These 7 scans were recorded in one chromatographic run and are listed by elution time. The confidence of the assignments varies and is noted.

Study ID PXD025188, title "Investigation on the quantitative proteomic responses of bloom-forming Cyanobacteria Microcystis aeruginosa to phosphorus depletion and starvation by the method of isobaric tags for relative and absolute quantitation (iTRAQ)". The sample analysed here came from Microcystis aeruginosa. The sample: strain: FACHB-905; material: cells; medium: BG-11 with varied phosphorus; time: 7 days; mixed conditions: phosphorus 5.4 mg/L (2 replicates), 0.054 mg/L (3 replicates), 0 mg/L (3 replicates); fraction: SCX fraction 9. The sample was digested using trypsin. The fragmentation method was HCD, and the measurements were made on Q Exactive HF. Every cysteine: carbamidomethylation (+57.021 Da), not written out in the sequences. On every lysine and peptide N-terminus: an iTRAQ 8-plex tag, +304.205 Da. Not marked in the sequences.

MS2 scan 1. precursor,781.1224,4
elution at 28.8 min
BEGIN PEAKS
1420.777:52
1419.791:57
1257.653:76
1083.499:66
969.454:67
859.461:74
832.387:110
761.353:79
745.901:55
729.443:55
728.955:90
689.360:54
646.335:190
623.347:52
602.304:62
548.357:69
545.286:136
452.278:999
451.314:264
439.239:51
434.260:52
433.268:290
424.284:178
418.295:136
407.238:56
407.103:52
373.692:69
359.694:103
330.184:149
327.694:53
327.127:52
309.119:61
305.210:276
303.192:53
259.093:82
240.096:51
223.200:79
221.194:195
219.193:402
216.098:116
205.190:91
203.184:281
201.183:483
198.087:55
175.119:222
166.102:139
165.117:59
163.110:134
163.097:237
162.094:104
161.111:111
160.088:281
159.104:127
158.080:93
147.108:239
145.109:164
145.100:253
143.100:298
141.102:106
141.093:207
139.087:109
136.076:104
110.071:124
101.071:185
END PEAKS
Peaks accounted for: 175.12 (y1 +R) | 545.29 (y4 +PIC) | 646.34 (y5 +T) | 761.35 (y6 +D) | 832.39 (y7 +A) | 969.45 (y8 +H) | 1083.50 (y9 +N) | 433.27 (b1 +Q) | 859.46 (b5-H2O) | 101.07 (Q immonium) | 110.07 (H immonium) | 305.21 (cleaved tag)
Sequences that fit: {"QM(ox)SPLQQSQVMCDLANHADTPICR as its M+1 isotope": "probable, 85%", "none of these": "unlikely, 15%"}
Molecular formula: C120[13C]7H210N39[15N]O43S4 | Bonds covered: 8 of 23 | Organism: Microcystis aeruginosa

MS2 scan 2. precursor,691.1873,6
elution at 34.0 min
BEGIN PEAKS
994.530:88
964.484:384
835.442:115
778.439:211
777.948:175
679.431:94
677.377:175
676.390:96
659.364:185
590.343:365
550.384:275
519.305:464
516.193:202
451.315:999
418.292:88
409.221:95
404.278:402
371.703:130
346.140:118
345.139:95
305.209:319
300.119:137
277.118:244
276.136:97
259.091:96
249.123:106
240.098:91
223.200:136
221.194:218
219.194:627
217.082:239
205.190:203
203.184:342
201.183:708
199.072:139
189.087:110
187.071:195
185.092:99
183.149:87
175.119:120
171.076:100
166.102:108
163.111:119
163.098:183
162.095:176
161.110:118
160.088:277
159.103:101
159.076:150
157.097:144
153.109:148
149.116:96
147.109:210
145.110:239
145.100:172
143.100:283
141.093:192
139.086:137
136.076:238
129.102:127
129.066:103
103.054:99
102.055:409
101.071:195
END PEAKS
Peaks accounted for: 451.32 (y1 +K) | 550.38 (y2 +V) | 679.43 (y3 +E) | 994.53 (y6 +DAE) | 777.95 (y9²⁺ +GAK) | 404.28 (b1 +V) | 519.31 (b2 +D) | 590.34 (b3 +A) | 677.38 (b4 +S) | 835.44 (b6 +TG) | 964.48 (b7 +E) | 659.36 (b4-H2O) | 276.14 (FAG internal) | 300.12 (PSD internal) | 345.14 (SEQ internal) | 516.19 (PSDTD internal) | 676.39 (GAKD internal) | 101.07 (Q immonium) | 102.06 (E immonium) | 305.21 (cleaved tag)
Sequences that fit: {"VDASTGEFAGVFESEQPSDTDLGAKDAEEVK as its M+1 isotope": "probable, 85%", "none of these": "unlikely, 15%"}
Molecular formula: C158[13C]21H282N43[15N]3O65 | Bonds covered: 11 of 30 | Organism: Microcystis aeruginosa

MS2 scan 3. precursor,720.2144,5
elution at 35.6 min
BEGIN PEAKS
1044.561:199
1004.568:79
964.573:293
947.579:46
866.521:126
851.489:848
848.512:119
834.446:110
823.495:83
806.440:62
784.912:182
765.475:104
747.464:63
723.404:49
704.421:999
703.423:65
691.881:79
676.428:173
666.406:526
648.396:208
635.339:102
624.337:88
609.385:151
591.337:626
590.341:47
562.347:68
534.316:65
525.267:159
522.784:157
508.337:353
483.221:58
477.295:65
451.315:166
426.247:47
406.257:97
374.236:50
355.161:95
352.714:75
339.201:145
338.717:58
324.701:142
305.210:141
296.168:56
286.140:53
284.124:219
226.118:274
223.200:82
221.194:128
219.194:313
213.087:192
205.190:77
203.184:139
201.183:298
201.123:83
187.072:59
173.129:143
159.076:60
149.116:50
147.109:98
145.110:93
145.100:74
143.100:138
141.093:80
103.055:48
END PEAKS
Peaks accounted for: 451.32 (y1 +K) | 508.34 (y2 +G) | 676.43 (y4 +PA) | 338.72 (y4²⁺) | 834.45 (y13²⁺) | 609.39 (b5²⁺) | 666.41 (b6²⁺ +N) | 562.35 (y3-NH3) | 848.51 (b10-H2O²⁺) | 305.21 (cleaved tag)
Sequences that fit: {"AKFVYNVLGIQSFVTEATETIPAGK as its M+1 isotope": "likely, 80%", "none of these": "unlikely, 20%"}

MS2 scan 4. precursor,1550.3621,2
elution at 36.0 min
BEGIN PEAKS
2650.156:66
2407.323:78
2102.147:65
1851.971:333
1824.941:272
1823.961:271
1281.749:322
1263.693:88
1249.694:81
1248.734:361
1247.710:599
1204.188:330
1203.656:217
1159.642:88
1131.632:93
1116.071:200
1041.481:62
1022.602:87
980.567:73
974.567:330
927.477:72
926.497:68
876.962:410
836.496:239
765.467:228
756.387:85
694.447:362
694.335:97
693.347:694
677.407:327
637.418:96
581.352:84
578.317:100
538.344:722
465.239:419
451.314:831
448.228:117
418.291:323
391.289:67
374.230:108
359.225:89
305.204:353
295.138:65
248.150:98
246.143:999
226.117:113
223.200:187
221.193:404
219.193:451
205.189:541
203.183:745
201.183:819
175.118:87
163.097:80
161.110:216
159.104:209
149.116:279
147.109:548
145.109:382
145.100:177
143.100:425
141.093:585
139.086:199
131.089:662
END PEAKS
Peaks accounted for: 451.31 (y1 +K) | 538.34 (y2 +S) | 637.42 (y3 +V) | 765.47 (y5 +AG) | 836.50 (y6 +A) | 1022.60 (y8 +SV) | 1247.71 (y11 +PGA) | 465.24 (b1 +C) | 578.32 (b2 +L) | 693.35 (b3 +N(deam)) | 876.96 (b13²⁺) | 1851.97 (b14 +V) | 926.50 (b14²⁺) | 677.41 (y4-NH3) | 226.12 (PGA internal)
Sequences that fit: {"CLN(deam)GLRETYVALGVPGASVAAGVSK as its M+1 isotope": "probable, 90%"}
Molecular formula: C122[13C]14H228N36[15N]2O41S | Bonds covered: 11 of 24 | Organism: Microcystis aeruginosa

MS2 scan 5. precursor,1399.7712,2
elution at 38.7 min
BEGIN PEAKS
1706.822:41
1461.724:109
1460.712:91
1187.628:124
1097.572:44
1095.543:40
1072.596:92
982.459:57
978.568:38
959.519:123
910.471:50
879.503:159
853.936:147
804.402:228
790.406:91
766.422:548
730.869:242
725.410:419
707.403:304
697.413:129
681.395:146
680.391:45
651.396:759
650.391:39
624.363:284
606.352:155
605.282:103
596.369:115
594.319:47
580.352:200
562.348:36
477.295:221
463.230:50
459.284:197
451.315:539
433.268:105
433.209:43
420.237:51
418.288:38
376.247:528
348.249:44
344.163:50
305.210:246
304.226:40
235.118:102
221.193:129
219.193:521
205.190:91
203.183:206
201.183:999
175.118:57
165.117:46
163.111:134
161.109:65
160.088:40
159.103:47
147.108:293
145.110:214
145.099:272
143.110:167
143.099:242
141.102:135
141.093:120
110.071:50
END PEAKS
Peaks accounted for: 451.32 (y1 +K) | 580.35 (y2 +E) | 651.40 (y3 +A) | 766.42 (y4 +N(deam)) | 879.50 (y5 +I) | 978.57 (y6 +V) | 376.25 (b1 +A) | 477.30 (b2 +T) | 624.36 (b3 +F) | 725.41 (b4 +T) | 959.52 (b6 +PH) | 1072.60 (b7 +L) | 1187.63 (b8 +D) | 1460.71 (b11 +TGD) | 730.87 (b11²⁺) | 804.40 (b12²⁺ +F) | 853.94 (b13²⁺ +V) | 910.47 (b14²⁺ +I) | 562.35 (y2-H2O) | 459.28 (b2-H2O) | 606.35 (b3-H2O) | 707.40 (b4-H2O) | 348.25 (a1) | 596.37 (a3) | 697.41 (a4) | 235.12 (PH internal) | 463.23 (PHLD internal) | 110.07 (H immonium) | 305.21 (cleaved tag) | 1461.72 (b11+i)
Sequences that fit: {"ATFTPHLDTGDFVIVIN(deam)AEK as its M+1 isotope": "probable, 90%"}
Molecular formula: C114[13C]14H201N29[15N]2O38 | Bonds covered: 16 of 19 | Organism: Microcystis aeruginosa

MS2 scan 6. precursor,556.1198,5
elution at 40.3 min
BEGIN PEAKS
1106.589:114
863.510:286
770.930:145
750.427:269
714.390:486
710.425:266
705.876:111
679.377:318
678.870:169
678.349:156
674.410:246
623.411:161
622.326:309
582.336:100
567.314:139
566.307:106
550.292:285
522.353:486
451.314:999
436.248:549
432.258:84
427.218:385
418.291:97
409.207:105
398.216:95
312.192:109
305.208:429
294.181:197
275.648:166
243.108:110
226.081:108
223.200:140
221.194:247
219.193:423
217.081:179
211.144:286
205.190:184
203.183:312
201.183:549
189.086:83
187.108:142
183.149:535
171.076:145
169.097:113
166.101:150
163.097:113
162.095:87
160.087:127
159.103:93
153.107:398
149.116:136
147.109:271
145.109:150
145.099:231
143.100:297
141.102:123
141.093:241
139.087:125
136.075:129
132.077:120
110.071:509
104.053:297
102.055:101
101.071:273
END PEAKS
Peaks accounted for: 451.31 (y1 +K) | 522.35 (y2 +A) | 710.43 (y4 +ST) | 436.25 (b1 +M) | 550.29 (b2 +N) | 678.35 (b3 +Q) | 1106.59 (b7) | 622.33 (b8²⁺ +H) | 678.87 (b9²⁺ +L) | 714.39 (b10²⁺ +A) | 770.93 (b11²⁺ +I) | 705.88 (b10-NH3²⁺) | 294.18 (PIT-H2O internal) | 312.19 (PIT internal) | 398.22 (IFH internal) | 427.22 (PITD internal) | 566.31 (PAIFH internal) | 101.07 (Q immonium) | 104.05 (M immonium) | 110.07 (H immonium) | 305.21 (cleaved tag) | 567.31 (PAIFH internal+i) | 679.38 (b9²⁺+i)
Sequences that fit: {"MNQPAIFHLAIPITDVSTAK as its M+1 isotope": "confident, 99%"}
Molecular formula: C112[13C]14H207N31[15N]2O34S | Bonds covered: 11 of 19 | Organism: Microcystis aeruginosa

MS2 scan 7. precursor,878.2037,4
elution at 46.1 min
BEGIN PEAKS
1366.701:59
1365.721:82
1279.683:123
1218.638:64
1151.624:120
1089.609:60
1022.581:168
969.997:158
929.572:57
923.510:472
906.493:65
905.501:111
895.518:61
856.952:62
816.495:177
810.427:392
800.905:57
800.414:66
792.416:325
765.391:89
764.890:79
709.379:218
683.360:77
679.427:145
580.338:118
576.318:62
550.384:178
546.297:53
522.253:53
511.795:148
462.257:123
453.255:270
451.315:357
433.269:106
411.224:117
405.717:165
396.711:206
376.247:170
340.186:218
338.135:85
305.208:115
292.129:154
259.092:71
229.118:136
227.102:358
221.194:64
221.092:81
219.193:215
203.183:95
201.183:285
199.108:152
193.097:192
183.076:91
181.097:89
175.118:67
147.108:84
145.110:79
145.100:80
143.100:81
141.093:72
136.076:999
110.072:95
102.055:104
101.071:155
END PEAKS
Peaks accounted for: 451.32 (y1 +K) | 550.38 (y2 +V) | 679.43 (y3 +E) | 816.50 (y4 +H) | 929.57 (y5 +L) | 1089.61 (y6 +C) | 1218.64 (y7 +E) | 1365.72 (y8 +F) | 683.36 (y8²⁺) | 764.89 (y9²⁺ +Y) | 800.41 (y10²⁺ +A) | 856.95 (y11²⁺ +L) | 970.00 (y13²⁺ +PE) | 376.25 (b1 +A) | 433.27 (b2 +G) | 580.34 (b3 +F) | 709.38 (b4 +E) | 810.43 (b5 +T) | 923.51 (b6 +L) | 1022.58 (b7 +V) | 1151.62 (b8 +E) | 1279.68 (b10 +AG) | 792.42 (b5-H2O) | 905.50 (b6-H2O) | 895.52 (a6) | 193.10 (GY-CO internal) | 199.11 (PE-CO internal) | 221.09 (GY internal) | 227.10 (PE internal) | 229.12 (VE internal) | 292.13 (YQ internal) | 340.19 (PEL internal) | 411.22 (PELA internal) | 101.07 (Q immonium) | 102.06 (E immonium) | 110.07 (H immonium) | 136.08 (Y immonium) | 765.39 (y9²⁺+i)
Sequences that fit: {"AGFETLVEAGYQPELAYFECLHEVK as its M+1 isotope": "confident, 98%"}
Molecular formula: C147[13C]14H242N36[15N]2O47S | Bonds covered: 21 of 24 | Organism: Microcystis aeruginosa